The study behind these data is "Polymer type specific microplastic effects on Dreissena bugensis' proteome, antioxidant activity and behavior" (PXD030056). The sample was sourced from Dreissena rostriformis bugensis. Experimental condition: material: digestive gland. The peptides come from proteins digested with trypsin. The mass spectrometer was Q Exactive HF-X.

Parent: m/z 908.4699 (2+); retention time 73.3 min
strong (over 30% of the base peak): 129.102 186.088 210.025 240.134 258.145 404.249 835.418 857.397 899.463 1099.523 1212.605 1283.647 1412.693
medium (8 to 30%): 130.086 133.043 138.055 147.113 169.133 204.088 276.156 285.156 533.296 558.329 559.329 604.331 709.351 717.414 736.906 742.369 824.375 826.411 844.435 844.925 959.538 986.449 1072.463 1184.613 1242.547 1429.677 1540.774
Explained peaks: y1 +K 147.11, y2 +E 276.16, y3 +K 404.25, y4 +E 533.30, y5 +A 604.33, y6 +L 717.41, y8 +EL 959.54, y12^2 736.91, b6 742.37, b7 +D 857.40, b8 +E 986.45, b9 +L 1099.52, b10 +L 1212.61, b11 +A 1283.65, b12 +E 1412.69, b13 +K 1540.77, b14^2 +E 835.42, y1-18 129.10, y1-17 130.09, y2-18 258.15, b14-18^2 826.41, a10 1184.61, p-18^2 899.46
Candidate sequences:
1) EVDRLEDELLAEKEK (0.99)
Formula: C77H130N20O30
Backbone bonds with an ion: 10 of 14
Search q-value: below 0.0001
Protein: Tropomyosin (DPMN_114642, A0A9D4QRY0)
Position in protein: 252-266
Observed mass: 1814.925 Da
Order not shown by the fragments: E1-D3, R4-E6